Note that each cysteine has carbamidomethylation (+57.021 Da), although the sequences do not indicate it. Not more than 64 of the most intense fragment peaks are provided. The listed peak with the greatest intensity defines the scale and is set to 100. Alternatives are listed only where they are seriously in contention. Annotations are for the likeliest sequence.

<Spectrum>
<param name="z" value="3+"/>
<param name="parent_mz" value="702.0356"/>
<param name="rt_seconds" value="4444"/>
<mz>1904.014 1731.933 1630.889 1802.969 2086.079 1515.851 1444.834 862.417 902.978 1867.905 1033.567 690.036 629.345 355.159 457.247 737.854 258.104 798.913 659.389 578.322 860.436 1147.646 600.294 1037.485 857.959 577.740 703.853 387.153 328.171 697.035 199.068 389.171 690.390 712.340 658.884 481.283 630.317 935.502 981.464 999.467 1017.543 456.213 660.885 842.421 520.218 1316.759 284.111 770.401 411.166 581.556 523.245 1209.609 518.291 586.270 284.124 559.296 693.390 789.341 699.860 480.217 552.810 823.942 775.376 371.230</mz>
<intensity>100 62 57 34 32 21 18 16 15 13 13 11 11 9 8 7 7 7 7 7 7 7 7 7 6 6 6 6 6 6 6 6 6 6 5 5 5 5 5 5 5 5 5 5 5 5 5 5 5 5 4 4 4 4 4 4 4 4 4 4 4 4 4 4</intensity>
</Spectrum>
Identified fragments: y6 = 690.390 | y9 +SQK = 1033.567 | y12 +GLL = 1316.759 | y12++ = 658.884 | y13 +Q = 1444.834 | y14 +A = 1515.851 | y15 +D = 1630.889 | y16 +T = 1731.933 | y17 +A = 1802.969 | y18 +T = 1904.014 | y5-H2O = 559.296 | y16-NH3++ = 857.959 | b3-H2O = 284.124 | b4-H2O = 355.159 | b5-H2O = 456.213 | internal GLLS = 371.230 | y12++ M+1 = 659.389
Best hit: AETATDAQGLLSQKLDAMLK, probable
PTMs: none; Mass error: -1.5 ppm; Explained intensity: 53%; Cleavages seen: 9 of 19; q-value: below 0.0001; Protein match: GldL (gldL, Q5EGM4); Taxon: Flavobacterium johnsoniae; Neutral mass: 2103.085 Da; Stretches of unproven order: A1-E2, G9-L11, S12-K14, L15-K20

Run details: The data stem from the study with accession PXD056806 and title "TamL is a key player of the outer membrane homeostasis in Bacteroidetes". Species of origin: Flavobacterium johnsoniae. Recorded for this sample: medium: CYE medium. Enzymatic digestion was performed using trypsin. What were the spectra measured on? timsTOF Pro.